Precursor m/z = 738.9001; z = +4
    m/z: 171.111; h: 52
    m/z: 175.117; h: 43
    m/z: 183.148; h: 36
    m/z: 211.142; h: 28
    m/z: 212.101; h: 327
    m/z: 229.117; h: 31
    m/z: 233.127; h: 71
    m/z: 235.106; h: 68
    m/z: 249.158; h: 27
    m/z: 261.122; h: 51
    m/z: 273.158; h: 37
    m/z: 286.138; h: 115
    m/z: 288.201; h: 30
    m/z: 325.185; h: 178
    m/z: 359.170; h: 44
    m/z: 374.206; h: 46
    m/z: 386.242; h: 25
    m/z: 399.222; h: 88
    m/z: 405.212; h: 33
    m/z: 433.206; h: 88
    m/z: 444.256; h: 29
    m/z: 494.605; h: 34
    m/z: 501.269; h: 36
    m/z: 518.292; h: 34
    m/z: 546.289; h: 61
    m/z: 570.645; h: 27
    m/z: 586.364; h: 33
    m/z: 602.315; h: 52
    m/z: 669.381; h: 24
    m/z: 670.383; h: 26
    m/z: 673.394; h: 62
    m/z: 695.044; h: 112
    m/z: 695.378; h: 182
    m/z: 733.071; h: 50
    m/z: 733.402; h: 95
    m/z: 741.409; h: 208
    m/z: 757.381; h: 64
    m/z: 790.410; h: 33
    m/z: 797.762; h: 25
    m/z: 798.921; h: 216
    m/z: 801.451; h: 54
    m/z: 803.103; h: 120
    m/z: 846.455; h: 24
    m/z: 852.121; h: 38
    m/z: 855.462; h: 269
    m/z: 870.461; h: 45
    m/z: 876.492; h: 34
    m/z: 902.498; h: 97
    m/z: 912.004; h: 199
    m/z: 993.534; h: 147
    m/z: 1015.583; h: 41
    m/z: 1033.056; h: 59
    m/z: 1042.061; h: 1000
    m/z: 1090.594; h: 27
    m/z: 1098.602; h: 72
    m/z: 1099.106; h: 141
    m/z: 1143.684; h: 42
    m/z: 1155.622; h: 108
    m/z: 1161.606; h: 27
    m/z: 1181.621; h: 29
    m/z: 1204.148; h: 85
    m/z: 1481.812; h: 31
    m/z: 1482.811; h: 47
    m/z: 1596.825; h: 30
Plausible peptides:
#1 LGLDFPNLPYLIDGSH[+57.0215]KITQSNAILR	80%
#2 LGLDFPNLPYLIDGSHK[+57.0215]ITQSNAILR	10%
Too few site-determining ions to place the modification firmly.
Annotated peaks for the first candidate: 175.117 (y1), 288.201 (y2), 586.364 (y5), 673.394 (y6), 801.451 (y7), 902.498 (y8), 1015.583 (y9), 1143.684 (y10), 669.381 (y11++), 1481.812 (y13), 741.409 (y13++), 494.605 (y13+++), 1596.825 (y14), 798.921 (y14++), 855.462 (y15++), 570.645 (y15+++), 912.004 (y16++), 993.534 (y17++), 1042.061 (y18++), 695.044 (y18+++), 1098.602 (y19++), 1155.622 (y20++), 1204.148 (y21++), 803.103 (y21+++), 852.121 (y22+++), 171.111 (b2), 399.222 (b4), 546.289 (b5), 757.381 (b7), 870.461 (b8), 790.410 (y14-NH3++), 846.455 (y15-H2O++), 1033.056 (y18-H2O++), 518.292 (a5), 183.148 (LP-CO internal), 211.142 (LP internal), 212.101 (PN internal), 229.117 (LD internal), 233.127 (PY-CO internal), 261.122 (PY internal), 286.138 (GLD internal), 325.185 (PNL internal), 359.170 (FPN internal), 374.206 (LPY internal), 433.206 (GLDF internal), 602.315 (PYLID internal), 695.378 (y18+++ isotope), 1099.106 (y19++ isotope), 1482.811 (y13 isotope)

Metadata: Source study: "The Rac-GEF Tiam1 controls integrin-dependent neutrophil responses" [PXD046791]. Organism of origin: Mus musculus. Experimental condition: material: neutrophils; treatment: fMLP; bait GST-Rac1-G15A; extract: GST-Rac1-G15A pull-down, high-pH reversed-phase fractions. Enzyme: trypsin. Tandem mass spectra were obtained on Orbitrap Fusion Lumos by means of HCD fragmentation.